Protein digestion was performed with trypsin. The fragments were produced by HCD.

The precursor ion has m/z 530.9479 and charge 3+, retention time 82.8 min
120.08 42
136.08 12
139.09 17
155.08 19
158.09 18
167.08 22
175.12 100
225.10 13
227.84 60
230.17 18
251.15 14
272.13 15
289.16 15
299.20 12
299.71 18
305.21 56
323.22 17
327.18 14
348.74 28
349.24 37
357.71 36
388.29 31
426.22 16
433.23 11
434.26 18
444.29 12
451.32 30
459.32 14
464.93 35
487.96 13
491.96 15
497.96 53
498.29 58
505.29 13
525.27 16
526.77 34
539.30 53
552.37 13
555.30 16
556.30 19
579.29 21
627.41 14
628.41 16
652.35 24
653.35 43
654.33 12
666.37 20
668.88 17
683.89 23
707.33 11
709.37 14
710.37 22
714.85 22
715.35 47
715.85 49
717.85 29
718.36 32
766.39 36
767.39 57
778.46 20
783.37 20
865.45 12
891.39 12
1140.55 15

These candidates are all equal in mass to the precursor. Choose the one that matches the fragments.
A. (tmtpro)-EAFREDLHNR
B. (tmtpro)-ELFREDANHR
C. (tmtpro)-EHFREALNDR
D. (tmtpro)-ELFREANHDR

A, which is (tmtpro)-EAFREDLHNR.

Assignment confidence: secure, 99%
Marked peaks: imm(F) 120.08, y1-NH3 158.09, y1 175.12, y2-NH3 272.13, y2 289.16, tag ion 305.21, y3 426.22, b1 434.26, b2 505.29, parent-NH3³⁺ 525.27, b6²⁺ 526.77, y4 539.30, y9²⁺ 579.29, y5 654.33, y6 783.37, y9-NH3 1140.55